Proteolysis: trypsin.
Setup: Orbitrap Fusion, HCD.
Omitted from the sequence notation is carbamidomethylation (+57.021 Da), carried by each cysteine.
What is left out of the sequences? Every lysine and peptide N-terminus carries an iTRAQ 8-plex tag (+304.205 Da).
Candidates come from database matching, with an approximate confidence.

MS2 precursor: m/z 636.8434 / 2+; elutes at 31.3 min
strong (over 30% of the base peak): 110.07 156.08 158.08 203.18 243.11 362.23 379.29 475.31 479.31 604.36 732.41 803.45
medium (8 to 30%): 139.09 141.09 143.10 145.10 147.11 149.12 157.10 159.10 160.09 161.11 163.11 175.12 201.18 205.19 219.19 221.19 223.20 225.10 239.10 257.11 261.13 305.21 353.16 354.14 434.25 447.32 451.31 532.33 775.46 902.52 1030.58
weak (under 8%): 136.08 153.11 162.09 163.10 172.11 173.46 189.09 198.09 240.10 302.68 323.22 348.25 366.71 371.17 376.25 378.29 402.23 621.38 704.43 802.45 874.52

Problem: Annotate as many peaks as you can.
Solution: y1 +H (156.08); y2 +S (243.11); y3 +Q (371.17); b1 +G (362.23); b2 +I (475.31); b3 +E (604.36); b4 +Q (732.41); b5 +A (803.45); b6 +V (902.52); b7 +Q (1030.58); y2-H2O (225.10); y3-H2O (353.16); y3-NH3 (354.14); a2 (447.32); a4 (704.43); a5 (775.46); a6 (874.52); immonium H (110.07)

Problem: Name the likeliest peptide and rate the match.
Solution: GIEQAVQSH [high, 99%]

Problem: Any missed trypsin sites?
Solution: Zero missed sites.

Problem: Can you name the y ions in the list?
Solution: y1, y2 and y3.

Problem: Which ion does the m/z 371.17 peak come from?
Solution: m/z 371.17 = y3; the last 3 residues (QSH), charge 1+.

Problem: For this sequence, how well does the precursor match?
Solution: The m/z should be 636.8461 in theory, so the error is -4.3 ppm.